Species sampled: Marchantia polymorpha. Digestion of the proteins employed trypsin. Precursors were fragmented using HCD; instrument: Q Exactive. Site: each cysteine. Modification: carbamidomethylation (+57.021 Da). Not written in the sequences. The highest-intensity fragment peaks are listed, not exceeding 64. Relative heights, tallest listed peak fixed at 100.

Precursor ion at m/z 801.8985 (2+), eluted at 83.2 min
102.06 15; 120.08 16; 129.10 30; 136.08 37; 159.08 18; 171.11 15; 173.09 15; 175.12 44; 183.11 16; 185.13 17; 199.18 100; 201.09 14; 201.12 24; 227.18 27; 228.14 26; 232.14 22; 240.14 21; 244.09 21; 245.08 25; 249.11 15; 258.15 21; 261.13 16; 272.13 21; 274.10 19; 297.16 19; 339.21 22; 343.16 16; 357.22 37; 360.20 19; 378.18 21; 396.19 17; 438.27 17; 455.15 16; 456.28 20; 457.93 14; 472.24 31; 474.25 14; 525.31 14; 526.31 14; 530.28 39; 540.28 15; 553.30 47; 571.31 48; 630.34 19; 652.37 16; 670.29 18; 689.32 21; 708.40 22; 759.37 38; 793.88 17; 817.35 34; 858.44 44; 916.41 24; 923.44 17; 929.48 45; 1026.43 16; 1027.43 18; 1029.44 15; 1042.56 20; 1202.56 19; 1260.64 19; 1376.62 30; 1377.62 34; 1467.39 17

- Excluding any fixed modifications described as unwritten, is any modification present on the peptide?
  Yes; oxidation on M6.

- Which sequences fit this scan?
  EAAAAM[Oxidation]LAVEAQQQR
ID confidence: 0.99
Other possibilities: none close

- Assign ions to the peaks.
  175.12 (y(1)), 630.34 (y(5)), 759.37 (y(6)), 858.44 (y(7)), 929.48 (y(8)), 1042.56 (y(9)), 1260.64 (y(11)), 201.09 (b(2)), 272.13 (b(3)), 343.16 (b(4)), 102.06 (a(1)), 173.09 (a(2))

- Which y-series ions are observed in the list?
  y1, y5, y6, y7, y8, y9 and y11.

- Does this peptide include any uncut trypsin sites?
  No site was missed.

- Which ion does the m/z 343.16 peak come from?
  The peak at m/z 343.16 is assigned to b(4), which represents the first 4 residues (EAAA), charge 1+.

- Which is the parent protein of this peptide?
  SH3 domain-containing protein (AXG93_4201s1390, A0A176WAX3), residues 373 to 387 (shared; other genes: 1).